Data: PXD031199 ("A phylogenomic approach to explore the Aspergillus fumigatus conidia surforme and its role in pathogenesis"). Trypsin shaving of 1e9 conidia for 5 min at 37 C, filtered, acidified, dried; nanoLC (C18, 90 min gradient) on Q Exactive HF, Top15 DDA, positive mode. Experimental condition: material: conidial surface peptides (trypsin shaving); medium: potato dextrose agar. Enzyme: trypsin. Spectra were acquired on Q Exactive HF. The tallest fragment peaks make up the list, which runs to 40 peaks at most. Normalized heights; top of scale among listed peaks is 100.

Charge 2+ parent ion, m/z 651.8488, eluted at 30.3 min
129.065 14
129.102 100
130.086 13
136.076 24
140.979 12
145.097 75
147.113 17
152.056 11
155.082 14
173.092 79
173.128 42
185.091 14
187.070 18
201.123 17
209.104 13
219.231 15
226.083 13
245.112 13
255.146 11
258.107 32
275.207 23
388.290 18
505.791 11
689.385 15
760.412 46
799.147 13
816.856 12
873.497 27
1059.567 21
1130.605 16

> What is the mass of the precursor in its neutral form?
The value is 1301.683 Da, the product of (m/z − 1.00728) and 2.

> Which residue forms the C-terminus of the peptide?
Lysine, symbol K.

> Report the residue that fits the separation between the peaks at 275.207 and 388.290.
Subtraction gives 113.083, which matches the residue mass of leucine or isoleucine (L/I) (113.084).

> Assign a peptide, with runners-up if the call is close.
TAAGEIAGDEIKK
ID confidence: 0.99

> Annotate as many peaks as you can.
129.065	int(AG)
129.102	y(1)-H2O
130.086	y(1)-NH3
145.097	a(2)
147.113	y(1)
155.082	b(2)-H2O
173.092	b(2)
187.070	int(GE)
258.107	int(AGE)
275.207	y(2)
388.290	y(3)
689.385	y(6)
760.412	y(7)
873.497	y(8)
1059.567	y(10)
1130.605	y(11)

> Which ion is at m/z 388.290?
That's y(3) at m/z 388.290, in other words the last 3 residues (IKK), charge 1+.

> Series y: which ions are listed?
y1, y2, y3, y6, y7, y8, y10 and y11.